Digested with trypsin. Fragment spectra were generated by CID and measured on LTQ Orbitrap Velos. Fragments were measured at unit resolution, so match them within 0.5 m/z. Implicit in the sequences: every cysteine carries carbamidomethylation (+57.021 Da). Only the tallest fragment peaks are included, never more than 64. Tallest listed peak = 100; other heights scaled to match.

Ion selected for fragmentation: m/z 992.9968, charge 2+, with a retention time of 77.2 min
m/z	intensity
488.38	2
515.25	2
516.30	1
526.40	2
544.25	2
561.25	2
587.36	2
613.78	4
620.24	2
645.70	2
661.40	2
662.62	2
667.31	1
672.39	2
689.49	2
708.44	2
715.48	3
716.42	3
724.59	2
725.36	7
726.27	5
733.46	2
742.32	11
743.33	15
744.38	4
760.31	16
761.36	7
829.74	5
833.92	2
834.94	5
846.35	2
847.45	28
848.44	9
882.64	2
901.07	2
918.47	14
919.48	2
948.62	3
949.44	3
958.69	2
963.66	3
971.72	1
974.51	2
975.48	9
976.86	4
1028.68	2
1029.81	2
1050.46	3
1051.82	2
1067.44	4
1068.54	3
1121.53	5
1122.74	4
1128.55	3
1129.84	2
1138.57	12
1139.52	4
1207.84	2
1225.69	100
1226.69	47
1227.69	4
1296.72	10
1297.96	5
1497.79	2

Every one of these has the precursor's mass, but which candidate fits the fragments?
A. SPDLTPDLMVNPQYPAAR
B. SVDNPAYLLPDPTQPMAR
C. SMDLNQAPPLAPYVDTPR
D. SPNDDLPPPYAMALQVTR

Chosen: C (SMDLNQAPPLAPYVDTPR). Number of matched b and y ions: 3 for A, 2 for B, 16 for C and 4 for D.

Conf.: firm, 99%
Ions assigned: 587.36 = y(5), 847.45 = y(7), 918.47 = y(8), 1128.55 = y(10), 1225.69 = y(11), 1296.72 = y(12), 760.31 = b(7), 1067.44 = b(10), 1138.57 = b(11), 1497.79 = b(14), 544.25 = b(5)-NH3, 672.39 = b(6)-NH3, 742.32 = b(7)-H2O, 743.33 = b(7)-NH3, 1050.46 = b(10)-NH3, 1121.53 = b(11)-NH3, 744.38 = b(7)-NH3 iso1, 761.36 = b(7) iso1, 848.44 = y(7) iso1, 919.48 = y(8) iso1, 1068.54 = b(10) iso1, 1139.52 = b(11) iso1, 1226.69 = y(11) iso1